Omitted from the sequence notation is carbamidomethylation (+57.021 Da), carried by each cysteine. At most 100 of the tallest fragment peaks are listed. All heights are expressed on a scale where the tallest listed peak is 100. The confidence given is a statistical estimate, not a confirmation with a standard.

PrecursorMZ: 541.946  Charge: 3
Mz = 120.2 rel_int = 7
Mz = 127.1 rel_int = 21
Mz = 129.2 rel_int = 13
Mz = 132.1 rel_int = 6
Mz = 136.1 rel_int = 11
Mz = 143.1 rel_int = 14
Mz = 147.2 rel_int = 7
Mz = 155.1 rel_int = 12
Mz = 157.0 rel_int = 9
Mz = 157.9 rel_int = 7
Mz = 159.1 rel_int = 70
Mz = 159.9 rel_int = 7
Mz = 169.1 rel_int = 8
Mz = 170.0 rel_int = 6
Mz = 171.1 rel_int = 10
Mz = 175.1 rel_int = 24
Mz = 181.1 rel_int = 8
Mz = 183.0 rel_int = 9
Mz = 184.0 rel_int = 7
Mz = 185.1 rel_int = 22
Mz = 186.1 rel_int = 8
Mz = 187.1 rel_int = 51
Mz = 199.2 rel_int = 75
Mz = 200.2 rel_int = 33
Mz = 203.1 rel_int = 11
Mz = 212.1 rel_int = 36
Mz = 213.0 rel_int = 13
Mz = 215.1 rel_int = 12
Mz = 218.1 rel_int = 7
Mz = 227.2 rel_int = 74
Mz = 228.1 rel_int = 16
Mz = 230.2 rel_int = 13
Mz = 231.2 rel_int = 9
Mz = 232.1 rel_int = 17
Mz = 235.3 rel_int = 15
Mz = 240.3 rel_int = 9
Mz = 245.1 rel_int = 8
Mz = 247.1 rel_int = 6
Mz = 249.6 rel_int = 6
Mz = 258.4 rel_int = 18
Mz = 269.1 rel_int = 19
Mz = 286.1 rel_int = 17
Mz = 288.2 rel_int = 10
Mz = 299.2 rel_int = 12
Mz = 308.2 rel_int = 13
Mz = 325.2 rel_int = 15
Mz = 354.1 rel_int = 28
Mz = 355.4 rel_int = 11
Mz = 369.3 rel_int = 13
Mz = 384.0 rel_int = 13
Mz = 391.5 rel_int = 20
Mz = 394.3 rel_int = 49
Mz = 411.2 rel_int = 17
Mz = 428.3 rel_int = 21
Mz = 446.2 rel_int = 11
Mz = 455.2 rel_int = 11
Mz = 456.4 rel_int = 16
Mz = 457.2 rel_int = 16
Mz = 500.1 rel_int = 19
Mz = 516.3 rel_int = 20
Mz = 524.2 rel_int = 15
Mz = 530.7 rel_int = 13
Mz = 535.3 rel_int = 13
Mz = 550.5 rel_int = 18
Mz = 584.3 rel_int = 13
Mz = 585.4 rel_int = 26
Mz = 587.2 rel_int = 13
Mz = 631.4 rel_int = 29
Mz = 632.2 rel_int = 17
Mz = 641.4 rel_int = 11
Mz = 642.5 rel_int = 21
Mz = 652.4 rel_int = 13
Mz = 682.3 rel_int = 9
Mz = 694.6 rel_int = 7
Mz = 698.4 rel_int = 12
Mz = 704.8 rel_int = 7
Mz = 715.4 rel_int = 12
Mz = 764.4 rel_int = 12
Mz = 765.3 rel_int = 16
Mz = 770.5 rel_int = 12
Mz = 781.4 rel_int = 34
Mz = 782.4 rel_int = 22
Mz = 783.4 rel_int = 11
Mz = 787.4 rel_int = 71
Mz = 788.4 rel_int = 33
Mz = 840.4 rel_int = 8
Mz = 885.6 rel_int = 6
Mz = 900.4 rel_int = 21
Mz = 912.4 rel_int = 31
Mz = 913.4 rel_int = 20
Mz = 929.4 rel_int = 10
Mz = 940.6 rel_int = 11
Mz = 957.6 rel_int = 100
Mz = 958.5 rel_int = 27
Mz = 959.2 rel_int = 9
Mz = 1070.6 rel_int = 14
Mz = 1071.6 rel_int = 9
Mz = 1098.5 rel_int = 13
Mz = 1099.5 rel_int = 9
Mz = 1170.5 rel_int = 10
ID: DAVGPNIGIGVDFHGR (99%)
Elemental formula: C71H110N22O22 | Explained intensity: 35% | Cleavages seen: 12 of 15 | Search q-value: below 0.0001 | From protein: Mandelate racemase/muconate lactonizing protein (Galactonate dehydratase) (MSMEI_6017, I7GG66) | Location: 172-187 | Neutral mass: 1622.816 Da | Order taken from the database: D1-A2, P5-N6, G10-V11
Fragment ions: 175.1 y1, 232.1 y2, 369.3 y3, 185.1 y3^2, 516.3 y4, 631.4 y5, 787.4 y7, 394.3 y7^2, 900.4 y8, 957.6 y9, 1070.6 y10, 641.4 y12^2, 187.1 b2, 286.1 b3, 215.1 y2-NH3, 169.1 b2-H2O, 325.2 b4-H2O, 159.1 a2, 120.2 immonium F, 788.4 y7 isotope, 958.5 y9 isotope, 1071.6 y10 isotope

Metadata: The sample originates from Mycolicibacterium smegmatis. Recorded for this sample: material: whole cells; medium: Middlebrook 7H9; time: mid-exponential phase (OD600 0.8); genotype: nagA deletion mutant. enzyme=trypsin. Source instrument: Orbitrap Fusion. Fragment m/z values are accurate only to about 0.5.